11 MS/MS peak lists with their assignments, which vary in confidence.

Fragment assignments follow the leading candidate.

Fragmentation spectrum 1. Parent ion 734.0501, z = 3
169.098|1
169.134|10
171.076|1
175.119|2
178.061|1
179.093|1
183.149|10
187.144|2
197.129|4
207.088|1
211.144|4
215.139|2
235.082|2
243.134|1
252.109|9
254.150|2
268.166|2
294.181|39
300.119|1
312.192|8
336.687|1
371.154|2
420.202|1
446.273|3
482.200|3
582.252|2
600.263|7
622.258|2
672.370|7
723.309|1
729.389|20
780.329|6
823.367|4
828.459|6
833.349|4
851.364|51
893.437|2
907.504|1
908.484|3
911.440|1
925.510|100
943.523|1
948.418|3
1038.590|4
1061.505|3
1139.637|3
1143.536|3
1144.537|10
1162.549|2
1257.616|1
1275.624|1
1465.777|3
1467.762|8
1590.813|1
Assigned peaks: 175.119 y1, 446.273 y4, 672.370 y6, 336.687 y6^2, 729.389 y7, 828.459 y8, 925.510 y9, 1038.590 y10, 1139.637 y11, 252.109 b2, 420.202 b4, 622.258 b6, 723.309 b7, 780.329 b8, 851.364 b9, 948.418 b10, 1061.505 b11, 1162.549 b12, 1275.624 b13, 907.504 y9-18, 908.484 y9-17, 833.349 b9-18, 1144.537 b12-18, 1257.616 b13-18, 823.367 a9, 169.098 internal PA, 169.134 internal PV-28, 183.149 internal PI-28, 187.144 internal IT-28, 197.129 internal PV, 211.144 internal PI, 215.139 internal IT, 254.150 internal PVG, 294.181 internal PIT-18, 312.192 internal PIT, 371.154 internal PASD
Possible identities:
* [Carbamidomethyl]-GHPASDTGAPITIPVGPETLGR	0.55
* GH[Carbamidomethyl]PASDTGAPITIPVGPETLGR	0.20
Localization is not certain.
Measured neutral mass: 2199.128 Da

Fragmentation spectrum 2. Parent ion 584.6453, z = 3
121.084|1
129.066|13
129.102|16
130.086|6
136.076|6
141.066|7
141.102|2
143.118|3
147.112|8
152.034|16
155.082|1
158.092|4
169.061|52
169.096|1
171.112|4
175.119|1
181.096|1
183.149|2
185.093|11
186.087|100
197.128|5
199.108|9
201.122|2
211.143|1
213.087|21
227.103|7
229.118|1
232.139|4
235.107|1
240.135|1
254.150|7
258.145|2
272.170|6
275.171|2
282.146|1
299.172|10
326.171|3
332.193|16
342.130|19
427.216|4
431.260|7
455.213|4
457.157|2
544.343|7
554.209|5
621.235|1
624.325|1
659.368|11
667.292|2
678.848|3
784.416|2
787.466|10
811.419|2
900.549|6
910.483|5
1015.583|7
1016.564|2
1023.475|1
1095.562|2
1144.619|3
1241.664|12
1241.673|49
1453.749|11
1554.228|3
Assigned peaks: 147.112 y1, 275.171 y2, 332.193 y3, 431.260 y4, 544.343 y5, 659.368 y6, 787.466 y7, 900.549 y8, 1015.583 y9, 1144.619 y10, 1241.673 y11, 678.848 y12^2, 1453.749 y13, 186.087 b2, 299.172 b3, 129.102 y1-18, 130.086 y1-17, 258.145 y2-17, 169.061 b2-17, 282.146 b3-17, 158.092 a2, 183.149 internal LP-28, 185.093 internal PD-28, 199.108 internal PE-28, 201.122 internal DI-28, 211.143 internal LP, 213.087 internal PD, 227.103 internal PE, 229.118 internal DI, 326.171 internal LPD, 342.130 internal DPE, 455.213 internal PEDI, 457.157 internal DPED, 554.209 internal PDPED, 667.292 internal PDPEDI
Possible identities:
* GQLPDPEDIKDIVGQK	0.99
Mass error: +2.2 ppm; Matched intensity: 78%; Organism: Verticillium dahliae; Measured neutral mass: 1750.914 Da

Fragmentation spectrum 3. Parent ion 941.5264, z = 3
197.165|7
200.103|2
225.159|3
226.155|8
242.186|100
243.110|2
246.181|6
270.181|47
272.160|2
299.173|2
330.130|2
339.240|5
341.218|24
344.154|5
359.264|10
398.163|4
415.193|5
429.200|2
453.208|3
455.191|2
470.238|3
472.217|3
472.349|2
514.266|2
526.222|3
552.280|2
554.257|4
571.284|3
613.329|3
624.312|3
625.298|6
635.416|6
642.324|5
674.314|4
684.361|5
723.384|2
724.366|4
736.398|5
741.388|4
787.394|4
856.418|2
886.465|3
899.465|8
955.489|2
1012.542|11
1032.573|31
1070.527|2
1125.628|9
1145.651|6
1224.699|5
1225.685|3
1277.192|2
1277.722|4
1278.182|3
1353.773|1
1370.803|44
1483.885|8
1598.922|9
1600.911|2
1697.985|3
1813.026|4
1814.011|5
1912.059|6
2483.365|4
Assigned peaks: 246.181 y2, 359.264 y3, 472.349 y4, 635.416 y5, 1032.573 y9, 1145.651 y10, 1370.803 y12, 1483.885 y13, 1598.922 y14, 1697.985 y15, 1813.026 y16, 1912.059 y17, 1277.192 y24^2, 270.181 b2, 341.218 b3, 613.329 b6, 684.361 b7, 1353.773 y12-17, 242.186 a2, 200.103 internal AQ, 226.155 internal PK, 243.110 internal GNA, 272.160 internal VAT, 299.173 internal AQV, 330.130 internal DVD, 339.240 internal IPK, 344.154 internal ATGN, 429.200 internal VDVD, 674.314 internal PANDYI
Possible identities:
* [Carbamidomethyl]-IVATGNAQVVDVDIPKLPANDYILVK	0.70
Measured neutral mass: 2821.557 Da

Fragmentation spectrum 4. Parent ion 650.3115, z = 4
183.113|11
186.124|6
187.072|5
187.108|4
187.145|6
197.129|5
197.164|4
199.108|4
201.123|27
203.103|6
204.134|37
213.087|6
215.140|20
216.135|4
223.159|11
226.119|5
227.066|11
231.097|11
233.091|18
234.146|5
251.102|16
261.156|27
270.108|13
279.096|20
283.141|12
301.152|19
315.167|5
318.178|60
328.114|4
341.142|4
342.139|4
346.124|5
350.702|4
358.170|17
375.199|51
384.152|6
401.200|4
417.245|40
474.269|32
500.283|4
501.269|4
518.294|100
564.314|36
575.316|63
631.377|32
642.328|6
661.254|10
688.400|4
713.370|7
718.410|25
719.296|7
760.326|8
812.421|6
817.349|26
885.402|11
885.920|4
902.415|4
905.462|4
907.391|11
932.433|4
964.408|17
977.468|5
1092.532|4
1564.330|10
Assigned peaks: -
Possible identities: no peptide assigned
Measured neutral mass: 2597.217 Da

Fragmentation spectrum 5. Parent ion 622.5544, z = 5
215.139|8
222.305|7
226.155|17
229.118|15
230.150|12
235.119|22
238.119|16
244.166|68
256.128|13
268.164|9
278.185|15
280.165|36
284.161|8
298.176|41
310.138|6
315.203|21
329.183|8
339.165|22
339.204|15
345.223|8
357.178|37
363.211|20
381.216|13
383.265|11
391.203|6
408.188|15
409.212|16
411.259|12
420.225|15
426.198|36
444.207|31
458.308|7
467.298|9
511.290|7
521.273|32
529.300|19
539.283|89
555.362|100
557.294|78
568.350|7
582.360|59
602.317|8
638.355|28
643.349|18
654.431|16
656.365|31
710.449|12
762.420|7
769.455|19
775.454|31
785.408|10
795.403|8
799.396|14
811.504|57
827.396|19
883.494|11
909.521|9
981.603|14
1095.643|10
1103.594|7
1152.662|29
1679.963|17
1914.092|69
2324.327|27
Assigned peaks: 244.166 y2, 315.203 y3, 582.360 y6, 710.449 y7, 811.504 y8, 981.603 y10, 1095.643 y11, 1152.662 y12, 1679.963 y18, 1914.092 y20, 2324.327 y24, 775.454 y24^3, 256.128 b3, 357.178 b4, 444.207 b5, 557.294 b6, 656.365 b7, 785.408 b8, 226.155 y2-18, 298.176 y3-17, 238.119 b3-18, 339.165 b4-18, 426.198 b5-18, 539.283 b6-18, 638.355 b7-18, 329.183 a4, 529.300 a6, 215.139 internal IT, 229.118 internal VE, 230.150 internal TK, 235.119 internal PH, 268.164 internal PAV, 339.204 internal PAVA, 363.211 internal PHK, 411.259 internal PTVL
Possible identities:
* PSATSIVEPTVLPHKGGVSVGNGITKPAVAPK	0.98
Mass error: +0.4 ppm; Matched intensity: 69%; Organism: Verticillium dahliae; Measured neutral mass: 3107.736 Da

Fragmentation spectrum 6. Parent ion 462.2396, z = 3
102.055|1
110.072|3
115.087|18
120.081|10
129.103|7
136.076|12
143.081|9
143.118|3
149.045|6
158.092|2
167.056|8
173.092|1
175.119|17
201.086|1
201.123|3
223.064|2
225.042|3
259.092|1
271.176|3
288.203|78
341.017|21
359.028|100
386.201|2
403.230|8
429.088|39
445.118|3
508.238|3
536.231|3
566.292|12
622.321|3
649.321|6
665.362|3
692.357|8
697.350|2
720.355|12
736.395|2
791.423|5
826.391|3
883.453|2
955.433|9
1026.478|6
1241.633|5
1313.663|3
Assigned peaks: 175.119 y1, 288.203 y2, 403.230 y3, 566.292 y4, 665.362 y5, 736.395 y6, 1313.663 y11, 143.081 b2, 536.231 b5, 649.321 b6, 720.355 b7, 158.092 y1-17, 271.176 y2-17, 386.201 y3-17, 115.087 a2, 508.238 a5, 692.357 a7, 173.092 internal AE-28, 201.086 internal AE, 102.055 E immonium, 136.076 Y immonium
Possible identities:
* AAEEIIAVYDIR with a sodium ion in place of a proton (+21.982 Da) (unlocalised)	0.90
Organism: Verticillium dahliae; Measured neutral mass: 1383.697 Da

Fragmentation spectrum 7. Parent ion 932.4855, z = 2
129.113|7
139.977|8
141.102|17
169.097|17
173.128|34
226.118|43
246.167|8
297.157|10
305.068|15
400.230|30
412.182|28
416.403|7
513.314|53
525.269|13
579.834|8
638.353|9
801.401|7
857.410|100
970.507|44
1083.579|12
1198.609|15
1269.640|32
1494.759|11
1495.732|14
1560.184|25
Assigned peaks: 400.230 y3, 513.314 y4, 857.410 y8, 970.507 y9, 1083.579 y10, 1198.609 y11, 1269.640 y12, 1494.759 y14, 173.128 a2, 141.102 internal PA-28, 169.097 internal PA, 226.118 internal PQ, 297.157 internal APQ, 412.182 internal PQAD, 525.269 internal PQADL, 638.353 internal PQADLI, 129.113 R immonium
Possible identities:
* SIPAPQADLIGGDDLPQR via the M+1 peak	0.90
Matched intensity: 84%; Organism: Verticillium dahliae; Measured neutral mass: 1862.956 Da (M+1 peak)

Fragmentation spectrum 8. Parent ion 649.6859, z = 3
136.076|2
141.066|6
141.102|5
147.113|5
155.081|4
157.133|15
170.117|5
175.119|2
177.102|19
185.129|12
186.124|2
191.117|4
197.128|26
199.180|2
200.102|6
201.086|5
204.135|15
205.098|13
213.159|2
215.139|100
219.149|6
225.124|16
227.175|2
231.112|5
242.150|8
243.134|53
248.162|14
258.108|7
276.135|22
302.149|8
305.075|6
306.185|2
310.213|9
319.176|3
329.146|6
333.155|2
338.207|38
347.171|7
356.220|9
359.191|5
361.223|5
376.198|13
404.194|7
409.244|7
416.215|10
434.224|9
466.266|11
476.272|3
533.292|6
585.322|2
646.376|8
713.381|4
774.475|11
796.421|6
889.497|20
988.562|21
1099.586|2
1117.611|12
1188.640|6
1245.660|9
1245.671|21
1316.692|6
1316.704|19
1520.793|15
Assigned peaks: 147.113 y1, 248.162 y2, 434.224 y3, 533.292 y4, 646.376 y5, 774.475 y6, 889.497 y7, 988.562 y8, 1117.611 y9, 1188.640 y10, 1245.671 y11, 1316.704 y12, 1520.793 y14, 796.421 y15^2, 243.134 b2, 356.220 b3, 416.215 y3-18, 225.124 b2-18, 338.207 b3-18, 409.244 b4-18, 466.266 b5-18, 215.139 a2, 157.133 internal LA-28, 177.102 internal GF-28, 185.129 internal LA, 199.180 internal LL-28, 200.102 internal AGA, 201.086 internal AE, 205.098 internal GF, 213.159 internal LV, 227.175 internal LL, 242.150 internal LAG, 258.108 internal GAE, 276.135 internal AGF, 329.146 internal AGAE, 333.155 internal GFAG, 347.171 internal AGFA
Possible identities:
* ELLAGFAGAEVDKLVE[Carbamidomethyl]TK	0.85
* ELLAGFAGAEVDKLVETK[Carbamidomethyl]	0.05
Localization is not certain.
Mass error: -0.1 ppm; Matched intensity: 76%; Organism: Verticillium dahliae; Measured neutral mass: 1946.036 Da

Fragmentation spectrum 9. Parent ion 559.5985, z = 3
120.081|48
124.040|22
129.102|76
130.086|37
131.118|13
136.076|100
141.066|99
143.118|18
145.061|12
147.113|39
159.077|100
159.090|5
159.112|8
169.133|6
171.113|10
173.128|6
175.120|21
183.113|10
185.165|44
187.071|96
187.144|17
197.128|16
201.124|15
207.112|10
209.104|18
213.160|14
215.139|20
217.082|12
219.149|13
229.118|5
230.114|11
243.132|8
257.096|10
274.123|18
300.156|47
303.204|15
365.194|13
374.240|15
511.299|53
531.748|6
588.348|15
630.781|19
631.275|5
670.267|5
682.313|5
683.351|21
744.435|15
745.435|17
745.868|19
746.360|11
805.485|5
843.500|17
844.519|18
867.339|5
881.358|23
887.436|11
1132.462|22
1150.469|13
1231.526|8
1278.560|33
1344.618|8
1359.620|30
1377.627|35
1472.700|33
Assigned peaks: 147.113 y1, 303.204 y3, 374.240 y4, 511.299 y5, 683.351 y7, 531.748 y10^2, 1278.560 y12, 1377.627 y13, 745.868 y14^2, 187.071 b2, 300.156 b3, 881.358 b8, 129.102 y1-18, 130.086 y1-17, 630.781 y12-18^2, 631.275 y12-17^2, 1359.620 y13-18, 1472.700 y14-18, 159.077 a2, 143.118 internal IG-28, 171.113 internal IG, 185.165 internal LV-28, 201.124 internal EV-28, 209.104 internal HA, 213.160 internal LV, 215.139 internal EL-28, 217.082 internal SE, 229.118 internal EV, 243.132 internal EL, 365.194 internal HAGV
Possible identities:
* GELVSEVEIGDHAGVK, carrying a calcium ion in place of two protons (+37.947 Da) at an undetermined site	0.90
Organism: Verticillium dahliae; Measured neutral mass: 1675.774 Da

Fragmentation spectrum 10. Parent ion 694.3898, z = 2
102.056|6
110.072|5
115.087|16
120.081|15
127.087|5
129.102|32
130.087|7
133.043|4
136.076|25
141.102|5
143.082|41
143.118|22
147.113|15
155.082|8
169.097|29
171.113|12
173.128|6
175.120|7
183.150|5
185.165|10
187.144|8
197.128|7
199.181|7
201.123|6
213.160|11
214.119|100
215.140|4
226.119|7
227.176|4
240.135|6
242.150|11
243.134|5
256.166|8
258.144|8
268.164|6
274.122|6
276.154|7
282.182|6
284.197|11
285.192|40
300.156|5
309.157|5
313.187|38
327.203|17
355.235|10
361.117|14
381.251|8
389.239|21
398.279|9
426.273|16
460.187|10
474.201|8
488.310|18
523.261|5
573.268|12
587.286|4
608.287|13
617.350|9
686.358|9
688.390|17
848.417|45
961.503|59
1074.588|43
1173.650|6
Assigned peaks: 147.113 y1, 276.154 y2, 389.239 y3, 488.310 y4, 617.350 y5, 688.390 y6, 848.417 y7, 961.503 y8, 1074.588 y9, 1173.650 y10, 143.082 b2, 214.119 b3, 313.187 b4, 426.273 b5, 129.102 y1-18, 130.087 y1-17, 258.144 y2-18, 115.087 a2, 285.192 a4, 398.279 a5, 143.118 internal AV-28, 171.113 internal AV, 185.165 internal VL-28, 199.181 internal LL-28, 213.160 internal VL, 215.140 internal LE-28, 227.176 internal LL, 242.150 internal AAV, 243.134 internal LE, 274.122 internal LC[Carbamidomethyl], 284.197 internal AVL, 300.156 internal AEV, 355.235 internal AAVL, 361.117 internal C[Carbamidomethyl]AE, 460.187 internal C[Carbamidomethyl]AEV, 474.201 internal LC[Carbamidomethyl]AE, 102.056 E immonium, 133.043 C(cam) immonium
Possible identities:
* AAAVLLC[Carbamidomethyl]AEVLEK via the M+1 peak	0.99
Matched intensity: 75%; Measured neutral mass: 1386.765 Da (M+1 peak)

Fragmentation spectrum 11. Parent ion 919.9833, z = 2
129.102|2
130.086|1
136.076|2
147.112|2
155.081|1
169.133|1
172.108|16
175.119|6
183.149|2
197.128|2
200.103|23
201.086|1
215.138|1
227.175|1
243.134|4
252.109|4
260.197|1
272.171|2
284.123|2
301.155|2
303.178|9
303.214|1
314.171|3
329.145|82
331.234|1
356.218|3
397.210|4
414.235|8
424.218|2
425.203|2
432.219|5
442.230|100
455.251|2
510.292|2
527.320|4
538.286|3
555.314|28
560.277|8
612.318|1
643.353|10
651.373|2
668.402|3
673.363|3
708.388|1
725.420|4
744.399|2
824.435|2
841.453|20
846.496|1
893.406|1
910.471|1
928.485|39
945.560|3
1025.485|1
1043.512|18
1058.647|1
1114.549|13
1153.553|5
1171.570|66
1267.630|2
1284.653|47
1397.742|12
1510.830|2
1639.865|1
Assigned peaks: 175.119 y1, 303.178 y2, 432.219 y3, 560.277 y4, 673.363 y5, 744.399 y6, 841.453 y7, 928.485 y8, 1043.512 y9, 1114.549 y10, 1171.570 y11, 1284.653 y12, 1397.742 y13, 1510.830 y14, 1639.865 y15, 200.103 b2, 329.145 b3, 442.230 b4, 555.314 b5, 668.402 b6, 725.420 b7, 910.471 y8-18, 1153.553 y11-18, 1267.630 y12-17, 424.218 b4-18, 172.108 a2, 301.155 a3, 414.235 a4, 527.320 a5, 201.086 internal AE, 215.138 internal EL-28, 227.175 internal LI, 243.134 internal EL, 314.171 internal AEL, 356.218 internal ELI
Possible identities:
* [Carbamidomethyl]-AAELILGADSPALQEQR	0.55
Measured neutral mass: 1837.952 Da

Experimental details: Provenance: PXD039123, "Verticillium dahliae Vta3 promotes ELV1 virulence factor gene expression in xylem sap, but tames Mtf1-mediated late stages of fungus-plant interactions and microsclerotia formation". Sample organism: Verticillium dahliae JR2. Proteolytic enzyme: trypsin. The mass spectrometer was Q Exactive HF. Fragment peaks have been charge-reduced to 1+ wherever their charge could be determined.